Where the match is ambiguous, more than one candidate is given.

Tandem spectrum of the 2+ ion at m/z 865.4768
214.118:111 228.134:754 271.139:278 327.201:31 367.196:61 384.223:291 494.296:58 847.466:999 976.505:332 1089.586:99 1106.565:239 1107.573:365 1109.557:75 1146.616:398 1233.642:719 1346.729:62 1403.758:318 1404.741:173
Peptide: INVGLSGLEPAGQYALK, leaning; LNVGLSGLEPAGQYALK, doubtful
Leucine and isoleucine cannot be told apart here.
Assignments (best match): 214.118 = NV internal; 228.134 = b2; 271.139 = NVG internal; 327.201 = b3; 367.196 = b4-NH3; 384.223 = b4; 494.296 = y4; 847.466 = y8; 976.505 = y9; 1089.586 = y10; 1146.616 = y11; 1233.642 = y12; 1346.729 = y13; 1403.758 = y14

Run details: organism=Pseudomonas putida KT2440. Recorded for this sample: strain: PaW85 (KT2440 isogenic); material: whole cells; genotype: rluA deletion; medium: M9 glucose + casamino acids; time: mid-log phase. Digestion protease: trypsin. Mass spectrometer used: LTQ Orbitrap XL.